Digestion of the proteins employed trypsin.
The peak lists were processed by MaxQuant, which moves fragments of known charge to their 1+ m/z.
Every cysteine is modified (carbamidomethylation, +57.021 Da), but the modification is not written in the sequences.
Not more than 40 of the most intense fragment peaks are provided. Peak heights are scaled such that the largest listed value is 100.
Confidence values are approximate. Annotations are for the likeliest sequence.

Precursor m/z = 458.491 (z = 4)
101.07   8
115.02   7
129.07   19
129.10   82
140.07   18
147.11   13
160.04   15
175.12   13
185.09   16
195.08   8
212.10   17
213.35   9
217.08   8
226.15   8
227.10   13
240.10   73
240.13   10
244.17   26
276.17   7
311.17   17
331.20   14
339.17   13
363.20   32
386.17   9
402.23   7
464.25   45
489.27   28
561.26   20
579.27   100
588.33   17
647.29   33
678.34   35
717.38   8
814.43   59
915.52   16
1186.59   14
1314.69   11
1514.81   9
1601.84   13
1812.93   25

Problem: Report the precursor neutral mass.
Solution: The calculation (m/z − 1.00728) × 4 returns 1829.935 Da.

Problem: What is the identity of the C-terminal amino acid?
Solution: It is lysine (K).

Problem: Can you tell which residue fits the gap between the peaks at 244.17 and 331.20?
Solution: Spacing 87.03 -> serine (S), residue mass 87.03.

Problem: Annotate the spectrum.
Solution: 147.11 is y1 +K, 244.17 is y2 +P, 331.20 is y3 +S, 402.23 is y4 +A, 489.27 is y5 +S, 588.33 is y6 +V, 717.38 is y7 +E, 814.43 is y8 +P, 1186.59 is y11 +DEK, 1314.69 is y12 +K, 1514.81 is y14 +SL, 1601.84 is y15 +S, 129.10 is y1-H2O, 226.15 is y2-H2O, 212.10 is b2-H2O, 386.17 is b4-H2O, 101.07 is a1

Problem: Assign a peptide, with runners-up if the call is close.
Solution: QTSSLKDEKPEVSASPK [99%]